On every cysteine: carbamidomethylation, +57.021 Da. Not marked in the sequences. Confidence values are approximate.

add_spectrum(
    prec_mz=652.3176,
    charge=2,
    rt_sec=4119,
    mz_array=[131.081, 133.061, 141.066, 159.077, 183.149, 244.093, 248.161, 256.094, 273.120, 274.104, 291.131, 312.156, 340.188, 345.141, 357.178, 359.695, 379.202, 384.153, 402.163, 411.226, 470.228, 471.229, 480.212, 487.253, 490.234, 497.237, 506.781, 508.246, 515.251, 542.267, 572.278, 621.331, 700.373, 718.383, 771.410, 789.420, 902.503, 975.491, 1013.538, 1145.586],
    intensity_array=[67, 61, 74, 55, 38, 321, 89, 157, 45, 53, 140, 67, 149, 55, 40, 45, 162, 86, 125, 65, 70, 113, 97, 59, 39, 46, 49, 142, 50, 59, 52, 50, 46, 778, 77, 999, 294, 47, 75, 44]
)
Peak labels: y8 = 975.49, y9-NH3++ = 515.25
Matches:
* AEGAPDDALW(+3.99)VR, probability 35%
Precursor neutral mass: 1302.621 Da

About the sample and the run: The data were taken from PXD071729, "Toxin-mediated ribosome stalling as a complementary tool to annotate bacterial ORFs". The sample analysed here came from Mycobacterium tuberculosis H37Rv. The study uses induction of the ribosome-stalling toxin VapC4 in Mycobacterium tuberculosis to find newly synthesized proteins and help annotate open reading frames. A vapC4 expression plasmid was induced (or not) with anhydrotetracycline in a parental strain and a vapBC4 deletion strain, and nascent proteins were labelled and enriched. The sample was digested using trypsin. Measurements were performed with Orbitrap Eclipse as the instrument.